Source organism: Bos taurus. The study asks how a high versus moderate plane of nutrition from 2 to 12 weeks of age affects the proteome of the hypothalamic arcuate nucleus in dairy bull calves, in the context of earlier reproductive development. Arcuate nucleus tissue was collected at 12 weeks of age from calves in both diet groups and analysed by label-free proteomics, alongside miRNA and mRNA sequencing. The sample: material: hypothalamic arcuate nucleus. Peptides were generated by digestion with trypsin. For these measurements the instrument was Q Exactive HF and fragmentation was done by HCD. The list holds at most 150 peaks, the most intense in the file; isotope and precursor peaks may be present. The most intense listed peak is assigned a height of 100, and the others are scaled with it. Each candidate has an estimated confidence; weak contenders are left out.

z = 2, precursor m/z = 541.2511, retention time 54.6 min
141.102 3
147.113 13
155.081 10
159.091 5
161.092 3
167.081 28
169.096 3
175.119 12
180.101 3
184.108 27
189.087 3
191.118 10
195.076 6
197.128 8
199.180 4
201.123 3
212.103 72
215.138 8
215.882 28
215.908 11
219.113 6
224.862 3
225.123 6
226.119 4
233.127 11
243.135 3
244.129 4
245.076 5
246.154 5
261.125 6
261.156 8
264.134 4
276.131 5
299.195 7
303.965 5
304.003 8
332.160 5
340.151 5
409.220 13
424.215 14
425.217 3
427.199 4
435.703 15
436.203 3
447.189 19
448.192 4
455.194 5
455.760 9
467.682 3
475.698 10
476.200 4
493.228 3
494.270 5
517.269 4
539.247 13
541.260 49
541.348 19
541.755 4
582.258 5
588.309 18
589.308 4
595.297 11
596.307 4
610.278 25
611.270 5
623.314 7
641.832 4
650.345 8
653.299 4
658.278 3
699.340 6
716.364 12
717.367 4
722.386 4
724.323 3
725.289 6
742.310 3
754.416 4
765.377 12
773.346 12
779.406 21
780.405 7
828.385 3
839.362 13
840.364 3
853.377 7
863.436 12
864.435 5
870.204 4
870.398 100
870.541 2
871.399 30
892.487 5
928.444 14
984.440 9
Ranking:
1) PNPYADYNK (0.99)
Modifications: none
Formula: C49H68N12O16
Theoretical neutral mass: 1080.4876 Da
Explained intensity: 43%
Backbone bonds with an ion: 8 of 8
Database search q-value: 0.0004
Organism: Bos taurus
Specificity: one end was not made by the enzyme
Order not shown by the fragments: none
Annotation:
147.113 → y1
184.108 → a2
195.076 → b2-NH3
212.103 → b2
233.127 → int PY-CO
244.129 → y2-NH3
261.125 → int PY
261.156 → y2
332.160 → int PYA
424.215 → y3
425.217 → y3 iso1
435.703 → y7++
436.203 → y7++ iso1
447.189 → int PYAD
448.192 → int PYAD iso1
455.194 → b4-NH3
539.247 → y4
610.278 → y5
658.278 → b6
773.346 → y6
853.377 → y7-NH3
870.398 → y7
871.399 → y7 iso1
984.440 → y8